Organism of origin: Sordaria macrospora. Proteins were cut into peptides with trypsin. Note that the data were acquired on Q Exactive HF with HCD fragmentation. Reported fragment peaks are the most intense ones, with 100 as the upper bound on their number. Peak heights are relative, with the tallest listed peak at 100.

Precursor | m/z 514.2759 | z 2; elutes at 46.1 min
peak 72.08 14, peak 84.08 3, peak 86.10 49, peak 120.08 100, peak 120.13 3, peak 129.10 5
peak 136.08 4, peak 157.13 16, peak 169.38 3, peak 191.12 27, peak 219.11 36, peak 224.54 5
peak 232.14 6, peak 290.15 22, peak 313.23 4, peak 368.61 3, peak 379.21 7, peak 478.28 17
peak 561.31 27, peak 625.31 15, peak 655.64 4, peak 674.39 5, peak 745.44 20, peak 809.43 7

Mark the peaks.
- y2, 232.14
- y3, 379.21
- y4, 478.28
- y5, 625.31
- y7, 809.43
- b2, 219.11
- b3, 290.15
- y5-CH4SO, 561.31
- y7-CH4SO, 745.44
- a2, 191.12
- imm V, 72.08
- imm L/I, 86.10
- imm F, 120.08

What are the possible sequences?
FAAIM[+15.9949]VFGR (99%)